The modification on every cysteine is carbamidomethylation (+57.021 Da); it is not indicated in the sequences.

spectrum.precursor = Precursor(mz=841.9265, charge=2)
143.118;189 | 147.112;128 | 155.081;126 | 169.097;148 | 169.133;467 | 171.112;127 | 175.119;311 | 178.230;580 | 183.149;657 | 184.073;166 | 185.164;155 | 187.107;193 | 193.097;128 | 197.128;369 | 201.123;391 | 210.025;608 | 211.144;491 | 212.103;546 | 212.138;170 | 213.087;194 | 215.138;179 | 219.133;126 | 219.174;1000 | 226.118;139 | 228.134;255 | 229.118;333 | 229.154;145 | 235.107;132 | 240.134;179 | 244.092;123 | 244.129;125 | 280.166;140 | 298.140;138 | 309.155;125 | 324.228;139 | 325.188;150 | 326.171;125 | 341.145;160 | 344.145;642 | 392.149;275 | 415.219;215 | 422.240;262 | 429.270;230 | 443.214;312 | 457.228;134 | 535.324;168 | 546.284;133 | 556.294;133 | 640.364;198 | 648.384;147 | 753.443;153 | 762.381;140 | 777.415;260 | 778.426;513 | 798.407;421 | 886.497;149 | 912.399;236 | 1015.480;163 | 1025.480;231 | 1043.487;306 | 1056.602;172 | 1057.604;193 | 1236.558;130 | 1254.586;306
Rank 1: VEDVIDDGSLPNPLLS
How sure: 0.99
Molecular formula: C73H119N17O28; Calculated mass: 1681.8410 Da; Error: -1.5 ppm; Matched intensity: 30%; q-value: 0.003; Order not fixed by the main ion series: V1-E2, D6-S9, P11-N12, P13-L14, L15-S16
What each peak is: y2 +LS 219.133 | y4 +PL 429.270 | y6 +PN 640.364 | y7 +L 753.443 | b2 +VE 229.118 | b3 +D 344.145 | b4 +V 443.214 | b5 +I 556.294 | b10 1043.487 | b12 +PN 1254.586 | b9-H2O 912.399 | b10-H2O 1025.480 | a2 201.123 | a4 415.219 | internal PNP 309.155 | internal PLL 324.228 | internal LPN 325.188 | internal LPNP 422.240 | internal EDVI 457.228 | internal PNPLL 535.324

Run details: Species of origin: Magallana hongkongensis. Sample details: material: larval shell; time: larva. Protease used: trypsin. Acquisition: HCD on Orbitrap Fusion Lumos.